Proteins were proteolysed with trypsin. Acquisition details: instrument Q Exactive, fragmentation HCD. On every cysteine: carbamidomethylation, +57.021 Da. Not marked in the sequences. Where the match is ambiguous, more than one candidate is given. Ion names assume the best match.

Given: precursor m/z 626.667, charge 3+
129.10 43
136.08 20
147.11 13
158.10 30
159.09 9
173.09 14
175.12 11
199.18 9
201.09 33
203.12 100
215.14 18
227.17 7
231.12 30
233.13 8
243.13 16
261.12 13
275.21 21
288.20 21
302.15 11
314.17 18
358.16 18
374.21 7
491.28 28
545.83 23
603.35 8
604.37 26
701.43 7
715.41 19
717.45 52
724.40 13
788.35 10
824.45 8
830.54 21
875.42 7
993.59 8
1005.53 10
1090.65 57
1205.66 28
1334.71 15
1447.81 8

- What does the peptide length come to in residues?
  The peptide is 16 residues long.

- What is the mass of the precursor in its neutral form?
  1876.979 Da [(m/z − 1.00728) × 3].

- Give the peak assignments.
  147.11 y1 +K, 275.21 y2 +K, 491.28 y4 +TD, 604.37 y5 +I, 717.45 y6 +L, 830.54 y7 +I, 993.59 y8 +Y, 1090.65 y9 +P, 545.83 y9²⁺, 1205.66 y10 +D, 603.35 y10²⁺, 1334.71 y11 +E, 1447.81 y12 +L, 724.40 y12²⁺, 824.45 y14²⁺ +AE, 231.12 b2 +MV, 302.15 b3 +A, 788.35 b7, 129.10 y1-H2O, 203.12 a2, 173.09 internal AE-CO, 199.18 internal IL-CO, 201.09 internal AE, 215.14 internal IT, 227.17 internal IL, 233.13 internal PY-CO, 243.13 internal EL, 261.12 internal PY, 314.17 internal AEL, 358.16 internal LED, 374.21 internal PYI, 136.08 immonium Y

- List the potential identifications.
  MVAELEDPYILITDKK
Reliability: probable, 90%
Other contenders: none close

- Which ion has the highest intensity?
  m/z 203.12 = a2; the first 2 residues (MV), charge 1+, minus CO.

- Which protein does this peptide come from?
  Chaperonin GroEL (groL, B0MGN8, Anaerostipes caccae), residues 209 to 224.

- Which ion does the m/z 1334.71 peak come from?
  The peak at m/z 1334.71 is y11: the last 11 residues (EDPYILITDKK), charge 1+.

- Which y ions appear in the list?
  y1, y2, y4, y5, y6, y7, y8, y9, y10, y11, y12 and y14.